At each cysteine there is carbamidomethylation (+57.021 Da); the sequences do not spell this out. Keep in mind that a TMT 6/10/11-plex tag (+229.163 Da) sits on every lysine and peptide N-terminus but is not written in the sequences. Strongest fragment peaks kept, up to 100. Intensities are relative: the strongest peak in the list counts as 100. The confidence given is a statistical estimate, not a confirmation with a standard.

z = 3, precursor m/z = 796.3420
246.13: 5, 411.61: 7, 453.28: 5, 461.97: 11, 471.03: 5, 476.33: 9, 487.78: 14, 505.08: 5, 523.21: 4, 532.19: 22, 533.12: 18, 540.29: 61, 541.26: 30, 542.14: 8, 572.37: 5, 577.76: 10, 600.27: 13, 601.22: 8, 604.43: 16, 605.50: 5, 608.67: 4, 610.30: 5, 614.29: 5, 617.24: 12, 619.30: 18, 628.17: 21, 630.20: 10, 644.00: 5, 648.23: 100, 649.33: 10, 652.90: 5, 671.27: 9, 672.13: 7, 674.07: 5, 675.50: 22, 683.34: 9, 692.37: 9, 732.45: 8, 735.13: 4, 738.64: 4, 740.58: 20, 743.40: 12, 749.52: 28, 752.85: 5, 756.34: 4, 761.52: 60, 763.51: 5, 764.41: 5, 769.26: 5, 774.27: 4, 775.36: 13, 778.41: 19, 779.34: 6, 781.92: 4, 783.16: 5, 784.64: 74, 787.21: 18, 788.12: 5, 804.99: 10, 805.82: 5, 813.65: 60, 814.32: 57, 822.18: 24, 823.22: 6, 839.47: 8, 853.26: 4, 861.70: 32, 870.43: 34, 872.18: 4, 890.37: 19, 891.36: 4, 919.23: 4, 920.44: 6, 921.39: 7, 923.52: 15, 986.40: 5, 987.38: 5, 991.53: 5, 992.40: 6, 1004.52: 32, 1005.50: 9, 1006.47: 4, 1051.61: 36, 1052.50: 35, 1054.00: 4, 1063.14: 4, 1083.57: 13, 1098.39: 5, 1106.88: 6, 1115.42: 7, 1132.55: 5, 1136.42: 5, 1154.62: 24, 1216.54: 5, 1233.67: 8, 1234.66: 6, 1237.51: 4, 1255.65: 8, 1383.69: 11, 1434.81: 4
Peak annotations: {"y2 +AR": 246.13, "y4 +DD": 476.33, "y6 +N[+0.9840]G": 648.23, "y7 +L": 761.52, "y8 +E": 890.37, "y9 +N": 1004.52, "y10 +Q": 1132.55, "y11 +T": 1233.67, "y11(2+)": 617.24, "y12(2+) +A": 652.90, "b3 +CDV": 604.43, "b4 +A": 675.50, "b6 +M[+15.9949]T": 923.52, "b7 +C": 1083.57, "b8 +A": 1154.62, "b9 +T": 1255.65, "b9(2+)": 628.17, "b10 +Q": 1383.69, "b10(2+)": 692.37, "b11(2+) +N": 749.52, "b12(2+) +E": 813.65, "b13(2+) +L": 870.43, "y7-18": 743.40, "b9-18(2+)": 619.30, "b10-18(2+)": 683.34, "b11-18(2+)": 740.58, "b12-18(2+)": 804.99, "b13-18(2+)": 861.70, "b3 isotope": 605.50, "y6 isotope": 649.33, "y8 isotope": 891.36, "y9 isotope": 1005.50, "y11 isotope": 1234.66}
Ranked matches:
#1 CDVAM[+15.9949]TCATQNELN[+0.9840]GDDAR	99%
Molecular formula: C89[13C]4H152N27[15N]O39S3; Calculated mass: 2386.0038 Da; Cleavages seen: 12 of 18; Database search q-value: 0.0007; Precursor neutral mass: 2386.004 Da; Stretches of unproven order: C1-V3, M5-T6, N14-G15, A18-R19

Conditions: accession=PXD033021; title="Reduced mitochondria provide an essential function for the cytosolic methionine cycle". The sample was taken from Paratrimastix pyriformis. Sample details: material: cells; tmt channels: differential centrifugation subcellular fractions (LOPIT). The peptides come from proteins digested with trypsin. The instrument was Orbitrap Fusion, and the fragmentation method was CID. Fragment masses are of low resolution, good to about 0.5 m/z.